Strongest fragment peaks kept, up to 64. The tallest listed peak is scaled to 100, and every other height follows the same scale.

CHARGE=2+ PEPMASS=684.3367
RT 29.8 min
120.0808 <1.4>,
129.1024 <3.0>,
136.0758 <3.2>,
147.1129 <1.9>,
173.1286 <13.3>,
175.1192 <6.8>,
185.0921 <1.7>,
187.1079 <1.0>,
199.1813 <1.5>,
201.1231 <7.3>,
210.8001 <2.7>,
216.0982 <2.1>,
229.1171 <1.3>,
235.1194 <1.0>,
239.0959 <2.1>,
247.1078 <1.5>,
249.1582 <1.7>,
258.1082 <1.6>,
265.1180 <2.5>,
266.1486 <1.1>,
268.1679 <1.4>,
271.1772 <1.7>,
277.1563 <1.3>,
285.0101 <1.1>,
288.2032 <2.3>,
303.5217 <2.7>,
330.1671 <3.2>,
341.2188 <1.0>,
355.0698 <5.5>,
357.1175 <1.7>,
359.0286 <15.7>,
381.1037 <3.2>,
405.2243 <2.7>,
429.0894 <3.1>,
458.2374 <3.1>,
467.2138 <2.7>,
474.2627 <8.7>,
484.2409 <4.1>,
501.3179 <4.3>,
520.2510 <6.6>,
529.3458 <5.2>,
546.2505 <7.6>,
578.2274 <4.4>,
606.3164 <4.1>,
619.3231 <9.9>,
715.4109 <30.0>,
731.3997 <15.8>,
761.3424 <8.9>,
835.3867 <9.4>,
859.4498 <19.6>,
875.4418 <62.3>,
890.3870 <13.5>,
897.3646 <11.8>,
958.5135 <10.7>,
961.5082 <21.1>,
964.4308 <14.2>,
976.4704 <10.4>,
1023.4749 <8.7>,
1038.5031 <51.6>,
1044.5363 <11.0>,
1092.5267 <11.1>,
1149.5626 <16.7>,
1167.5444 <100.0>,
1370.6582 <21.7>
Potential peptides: {"TVEYC[Carbamidomethyl]GEQLLR": "almost certain, 99%"}
Formula: C58H94N16O20S
Precursor error: +2.7 ppm
Intensity explained: 47%
Bond coverage: 7 of 10
Source protein: Guanine nucleotide-binding protein subunit beta-like protein (CHLRE_12g495650v5, A0A2K3D224)
Location: 240-250
Precursor neutral mass: 1366.659 Da
Residues whose order the peaks leave open: T1-V2, G6-E7, Q8-L9
Peak assignments: 136.0758 = imm. Y | 173.1286 = a2 | 175.1192 = y1 | 201.1231 = b2 | 229.1171 = internal VE | 258.1082 = internal EQ | 271.1772 = y2-NH3 | 288.2032 = y2 | 330.1671 = b3 | 529.3458 = y4 | 715.4109 = y6 | 875.4418 = y7 | 1038.5031 = y8 | 1167.5444 = y9

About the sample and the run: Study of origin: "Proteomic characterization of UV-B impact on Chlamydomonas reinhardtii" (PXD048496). Sampled organism(s): Chlamydomonas reinhardtii. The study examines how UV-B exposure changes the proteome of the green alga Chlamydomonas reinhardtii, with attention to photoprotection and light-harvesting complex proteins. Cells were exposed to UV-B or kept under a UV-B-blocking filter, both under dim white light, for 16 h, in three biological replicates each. Sample details: material: cells, membrane-enriched pellet; treatment: UV-B; time: 16 h; medium: High Salt Medium. The digesting enzyme was trypsin. Spectrometer: Q Exactive HF.